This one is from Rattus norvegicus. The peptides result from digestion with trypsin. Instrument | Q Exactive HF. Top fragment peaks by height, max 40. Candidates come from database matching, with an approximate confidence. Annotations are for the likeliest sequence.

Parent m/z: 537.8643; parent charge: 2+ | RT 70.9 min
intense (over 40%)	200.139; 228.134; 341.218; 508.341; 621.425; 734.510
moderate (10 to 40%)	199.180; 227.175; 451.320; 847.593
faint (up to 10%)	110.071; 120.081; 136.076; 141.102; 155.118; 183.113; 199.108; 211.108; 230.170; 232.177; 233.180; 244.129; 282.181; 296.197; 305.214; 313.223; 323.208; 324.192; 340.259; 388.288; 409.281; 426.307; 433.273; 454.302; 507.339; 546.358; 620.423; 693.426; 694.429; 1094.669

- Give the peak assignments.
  {"y(1) +K[+304.2071]": 451.320, "y(2) +G": 508.341, "y(3) +L": 621.425, "y(4) +L": 734.510, "y(5) +L": 847.593, "b(2) +NL": 228.134, "b(3) +L": 341.218, "b(4) +L": 454.302, "b(2)-NH3": 211.108, "b(3)-H2O": 323.208, "b(3)-NH3": 324.192, "a(2)": 200.139, "a(3)": 313.223, "a(4)": 426.307, "int LL-CO": 199.180, "int LL": 227.175, "int LLL": 340.259, "tag ion": 305.214}

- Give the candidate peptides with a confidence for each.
  NLLLLGK[+304.2071] (90%); or NLLILGK[+304.2071] (10%)

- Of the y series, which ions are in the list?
  y1, y2, y3, y4 and y5.

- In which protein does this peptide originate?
  Regulator of microtubule dynamics protein 1 (Rmdn1, Q4G069), residues 262 to 268 (not unique: other genes encoding it, 1).

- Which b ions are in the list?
  b2, b3 and b4.